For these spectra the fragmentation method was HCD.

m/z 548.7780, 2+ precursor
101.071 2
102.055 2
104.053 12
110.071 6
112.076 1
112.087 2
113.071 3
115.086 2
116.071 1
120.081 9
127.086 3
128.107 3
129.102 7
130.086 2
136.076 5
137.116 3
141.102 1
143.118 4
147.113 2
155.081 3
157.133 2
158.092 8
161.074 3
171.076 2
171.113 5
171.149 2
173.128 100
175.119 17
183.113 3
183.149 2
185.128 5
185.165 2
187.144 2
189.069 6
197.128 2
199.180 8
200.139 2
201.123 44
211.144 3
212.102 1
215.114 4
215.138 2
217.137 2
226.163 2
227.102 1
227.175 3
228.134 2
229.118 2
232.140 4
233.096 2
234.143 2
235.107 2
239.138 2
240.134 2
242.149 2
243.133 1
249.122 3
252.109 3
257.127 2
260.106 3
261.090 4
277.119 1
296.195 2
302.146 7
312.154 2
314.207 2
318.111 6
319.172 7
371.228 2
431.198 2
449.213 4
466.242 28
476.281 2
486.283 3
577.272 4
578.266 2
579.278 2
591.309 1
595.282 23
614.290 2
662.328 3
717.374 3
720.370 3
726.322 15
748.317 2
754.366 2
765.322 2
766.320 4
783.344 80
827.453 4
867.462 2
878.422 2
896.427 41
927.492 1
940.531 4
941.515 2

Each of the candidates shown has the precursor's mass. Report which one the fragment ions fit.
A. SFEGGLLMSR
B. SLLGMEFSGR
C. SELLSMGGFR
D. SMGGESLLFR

SLLGMEFSGR, candidate B.

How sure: 0.99
Identified fragments: 102.055 [E immonium] | 104.053 [M immonium] | 112.087 [R-NH3 immonium] | 120.081 [F immonium] | 143.118 [internal LG-CO] | 158.092 [y1-NH3] | 161.074 [internal GM-CO] | 171.113 [internal LG] | 173.128 [a2] | 175.119 [y1] | 183.113 [b2-H2O] | 189.069 [internal GM] | 199.180 [internal LL-CO] | 201.123 [b2] | 215.114 [y2-NH3] | 227.175 [internal LL] | 232.140 [y2] | 233.096 [internal ME-CO] | 235.107 [internal FS] | 249.122 [internal EF-CO] | 261.090 [internal ME] | 277.119 [internal EF] | 296.195 [b3-H2O] | 302.146 [y3-NH3] | 314.207 [b3] | 318.111 [internal GME] | 319.172 [y3] | 371.228 [b4] | 431.198 [internal LGME] | 449.213 [y4-NH3] | 466.242 [y4] | 577.272 [y5-H2O] | 595.282 [y5] | 726.322 [y6] | 766.320 [y7-NH3] | 783.344 [y7] | 878.422 [y8-H2O] | 896.427 [y8]